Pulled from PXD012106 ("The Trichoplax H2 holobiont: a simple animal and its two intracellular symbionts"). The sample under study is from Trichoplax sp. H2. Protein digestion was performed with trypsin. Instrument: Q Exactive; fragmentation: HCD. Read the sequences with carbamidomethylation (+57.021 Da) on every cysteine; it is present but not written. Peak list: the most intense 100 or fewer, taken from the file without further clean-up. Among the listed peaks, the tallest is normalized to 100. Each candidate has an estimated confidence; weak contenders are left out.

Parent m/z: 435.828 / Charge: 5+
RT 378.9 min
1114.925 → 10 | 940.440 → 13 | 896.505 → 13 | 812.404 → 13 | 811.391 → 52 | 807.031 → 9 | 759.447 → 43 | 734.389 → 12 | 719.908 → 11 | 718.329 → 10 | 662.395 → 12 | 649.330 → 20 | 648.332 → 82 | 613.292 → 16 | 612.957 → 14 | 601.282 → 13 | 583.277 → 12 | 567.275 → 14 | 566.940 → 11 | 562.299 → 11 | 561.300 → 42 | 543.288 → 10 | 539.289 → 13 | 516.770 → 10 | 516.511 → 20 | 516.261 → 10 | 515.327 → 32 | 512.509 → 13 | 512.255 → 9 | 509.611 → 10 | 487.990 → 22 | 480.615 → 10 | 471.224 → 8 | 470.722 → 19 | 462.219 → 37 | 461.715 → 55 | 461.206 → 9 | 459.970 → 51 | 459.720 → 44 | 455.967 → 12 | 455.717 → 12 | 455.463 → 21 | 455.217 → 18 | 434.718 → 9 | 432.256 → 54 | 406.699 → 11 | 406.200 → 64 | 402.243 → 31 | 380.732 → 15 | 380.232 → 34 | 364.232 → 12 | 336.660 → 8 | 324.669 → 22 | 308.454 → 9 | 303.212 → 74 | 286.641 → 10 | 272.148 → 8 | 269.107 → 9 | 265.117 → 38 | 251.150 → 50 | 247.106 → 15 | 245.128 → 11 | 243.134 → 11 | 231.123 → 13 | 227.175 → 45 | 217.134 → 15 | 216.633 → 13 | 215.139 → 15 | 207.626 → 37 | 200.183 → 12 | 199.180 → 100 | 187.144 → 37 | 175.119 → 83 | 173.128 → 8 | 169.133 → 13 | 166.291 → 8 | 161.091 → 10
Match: IILHMKEEQIEYSEEKR
Confidence: secure, 99%
Mods: none
Molecular formula: C95H155N25O31S
Intensity explained: 56%
Observed mass: 2174.104 Da
Stretches of unproven order: L3-H4, M5-I10
Labelled peaks: 175.119 y1, 199.180 a2, 200.183 a2 isotope, 207.626 y3-H2O(2+), 215.139 internal-IE-CO, 216.633 y3(2+), 227.175 b2, 243.134 internal-IE, 251.150 internal-LH, 269.107 internal-HM, 272.148 y4-H2O(2+), 303.212 y2, 324.669 y5(2+), 364.232 internal-ILH, 406.200 y6(2+), 406.699 y6(2+) isotope, 432.256 y3, 461.715 y7-H2O(2+), 462.219 y7-H2O(2+) isotope, 470.722 y7(2+), 471.224 y7(2+) isotope, 543.288 y4-H2O, 561.300 y4, 562.299 y4 isotope, 566.940 y13(3+), 567.275 y13(3+) isotope, 648.332 y5, 649.330 y5 isotope, 811.391 y6, 940.440 y7